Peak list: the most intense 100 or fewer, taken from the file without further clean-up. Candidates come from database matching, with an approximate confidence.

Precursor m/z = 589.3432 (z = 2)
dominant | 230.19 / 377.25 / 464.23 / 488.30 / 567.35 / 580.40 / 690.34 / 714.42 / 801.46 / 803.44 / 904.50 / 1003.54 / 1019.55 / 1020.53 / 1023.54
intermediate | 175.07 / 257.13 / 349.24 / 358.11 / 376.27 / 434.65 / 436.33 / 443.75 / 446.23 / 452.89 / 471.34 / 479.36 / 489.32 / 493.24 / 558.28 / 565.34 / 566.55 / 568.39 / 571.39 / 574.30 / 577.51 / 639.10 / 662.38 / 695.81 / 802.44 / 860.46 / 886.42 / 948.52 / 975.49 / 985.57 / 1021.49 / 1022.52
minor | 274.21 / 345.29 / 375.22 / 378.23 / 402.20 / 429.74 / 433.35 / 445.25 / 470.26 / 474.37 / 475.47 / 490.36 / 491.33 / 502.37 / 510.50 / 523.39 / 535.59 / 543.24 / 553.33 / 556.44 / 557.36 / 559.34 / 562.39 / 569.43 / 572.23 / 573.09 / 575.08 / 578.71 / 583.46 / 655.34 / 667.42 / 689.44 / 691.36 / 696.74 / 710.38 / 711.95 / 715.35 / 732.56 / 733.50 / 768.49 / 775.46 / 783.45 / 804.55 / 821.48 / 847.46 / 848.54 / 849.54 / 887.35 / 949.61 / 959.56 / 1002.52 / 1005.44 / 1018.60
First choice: [TMT6plex]-FSPELTVR 99%
Modifications: a TMT 6/10/11-plex tag on the N-terminus; Theoretical neutral mass: 1176.6706 Da; Matched intensity: 54%; Cleavages seen: 6 of 7; Observed mass: 1176.672 Da
Fragment annotation: 175.07 is y1+ | 257.13 is y2-NH3+ | 274.21 is y2+ | 349.24 is a1+ | 375.22 is y3+ | 377.25 is b1+ | 378.23 is b1+ 13C | 436.33 is a2+ | 446.23 is b2-H2O+ | 464.23 is b2+ | 470.26 is y4-H2O+ | 471.34 is y4-NH3+ | 488.30 is y4+ | 489.32 is y4+ 13C | 543.24 is b3-H2O+ | 580.40 is precursor-H2O++ | 662.38 is a4+ | 690.34 is b4+ | 691.36 is b4+ 13C | 714.42 is y6+ | 715.35 is y6+ 13C | 775.46 is a5+ | 783.45 is y7-H2O+ | 801.46 is y7+ | 802.44 is y7+ 13C | 803.44 is b5+ | 804.55 is b5+ 13C | 886.42 is b6-H2O+ | 887.35 is b6-H2O+ 13C | 904.50 is b6+ | 985.57 is b7-H2O+ | 1003.54 is b7+

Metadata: Sample species: Homo sapiens. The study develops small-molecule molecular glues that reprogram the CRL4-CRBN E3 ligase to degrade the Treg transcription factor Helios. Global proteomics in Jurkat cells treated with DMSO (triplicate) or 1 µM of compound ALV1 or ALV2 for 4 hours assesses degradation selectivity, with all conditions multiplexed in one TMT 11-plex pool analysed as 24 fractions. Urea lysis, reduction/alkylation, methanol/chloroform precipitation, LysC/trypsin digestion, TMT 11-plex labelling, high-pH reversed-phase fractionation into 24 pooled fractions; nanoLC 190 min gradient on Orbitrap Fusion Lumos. The sample: run type: fraction series; strain: Jurkat; material: cells; health: T-cell acute lymphoblastic leukemia cell line; time: 4 hours; tmt channels: vehicle (DMSO) x3, ALV1 1 µM, ALV2 1 µM; fraction: 5. Enzyme used for proteolysis: trypsin. Peptides were fragmented with CID and the spectra were recorded on Orbitrap Fusion Lumos. Fragment tolerance: 0.5 m/z.